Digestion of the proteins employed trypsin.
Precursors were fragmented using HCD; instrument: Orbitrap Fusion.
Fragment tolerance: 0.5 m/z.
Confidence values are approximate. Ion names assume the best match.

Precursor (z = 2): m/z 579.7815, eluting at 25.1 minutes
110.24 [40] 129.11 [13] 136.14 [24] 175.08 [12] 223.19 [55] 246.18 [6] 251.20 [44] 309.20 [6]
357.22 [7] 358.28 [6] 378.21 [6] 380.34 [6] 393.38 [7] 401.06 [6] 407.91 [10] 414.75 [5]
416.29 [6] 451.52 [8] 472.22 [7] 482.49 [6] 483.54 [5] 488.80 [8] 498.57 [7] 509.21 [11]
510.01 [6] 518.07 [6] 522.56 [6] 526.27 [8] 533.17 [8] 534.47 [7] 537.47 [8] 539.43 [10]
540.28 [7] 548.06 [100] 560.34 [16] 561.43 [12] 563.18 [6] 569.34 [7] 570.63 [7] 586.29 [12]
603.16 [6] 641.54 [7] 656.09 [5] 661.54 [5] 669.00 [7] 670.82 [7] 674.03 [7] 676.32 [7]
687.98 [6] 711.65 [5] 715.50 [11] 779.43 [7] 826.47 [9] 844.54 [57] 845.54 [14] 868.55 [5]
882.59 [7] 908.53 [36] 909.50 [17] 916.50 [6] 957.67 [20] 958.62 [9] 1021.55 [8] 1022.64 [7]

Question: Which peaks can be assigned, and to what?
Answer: 175.08: y1, 537.47: y4, 779.43: y6, 908.53: y7, 1021.55: y8, 251.20: b2, 380.34: b3, 509.21: b4, 223.19: a2, 909.50: y7+i

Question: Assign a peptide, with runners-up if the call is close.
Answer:
1. HIEELQSM(+15.99)R, 98%

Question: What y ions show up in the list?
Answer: y1, y4, y6, y7 and y8.